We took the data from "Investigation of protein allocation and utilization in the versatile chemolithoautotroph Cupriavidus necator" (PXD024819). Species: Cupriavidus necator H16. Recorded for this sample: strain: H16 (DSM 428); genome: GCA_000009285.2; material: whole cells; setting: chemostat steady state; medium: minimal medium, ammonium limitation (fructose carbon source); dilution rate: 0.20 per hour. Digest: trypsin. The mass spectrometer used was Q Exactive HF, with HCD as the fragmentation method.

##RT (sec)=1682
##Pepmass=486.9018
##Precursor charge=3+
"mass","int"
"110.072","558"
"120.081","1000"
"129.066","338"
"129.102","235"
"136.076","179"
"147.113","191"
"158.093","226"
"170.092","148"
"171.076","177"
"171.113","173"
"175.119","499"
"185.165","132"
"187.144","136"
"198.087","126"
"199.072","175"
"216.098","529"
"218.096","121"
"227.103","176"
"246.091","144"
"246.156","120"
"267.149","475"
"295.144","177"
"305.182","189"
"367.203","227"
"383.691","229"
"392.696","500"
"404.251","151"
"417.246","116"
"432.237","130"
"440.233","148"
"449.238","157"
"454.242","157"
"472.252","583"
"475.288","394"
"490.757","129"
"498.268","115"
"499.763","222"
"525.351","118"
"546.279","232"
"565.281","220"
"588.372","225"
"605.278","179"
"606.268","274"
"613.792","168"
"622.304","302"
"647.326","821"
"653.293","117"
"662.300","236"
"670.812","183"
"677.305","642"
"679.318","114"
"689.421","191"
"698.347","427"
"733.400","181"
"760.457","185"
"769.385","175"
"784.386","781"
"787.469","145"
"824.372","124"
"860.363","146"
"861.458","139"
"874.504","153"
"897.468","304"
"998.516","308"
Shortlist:
1) TNNMTLHTNWAR 0.99
Chemical formula: C61H95N21O19S | Error: +0.1 ppm | Source protein: NAD-reducing hydrogenase HoxS subunit beta (hoxH, P22320) | Position in protein: 334-345 | Organism: Cupriavidus necator | Order not shown by the fragments: T1-N2
Annotated peaks:
110.072: H immonium
158.093: y_1-17
175.119: y_1
198.087: b_2-18
199.072: b_2-17
216.098: b_2
218.096: internal NM-28
246.091: internal NM
246.156: y_2
383.691: y_6-18^2+
392.696: y_6^2+
432.237: y_3
440.233: y_7-18^2+
449.238: y_7^2+
490.757: y_8-18^2+
499.763: y_8^2+
546.279: y_4
565.281: y_9^2+
613.792: y_10-17^2+
622.304: y_10^2+
647.326: y_5
670.812: y_11-17^2+
784.386: y_6
897.468: y_7
998.516: y_8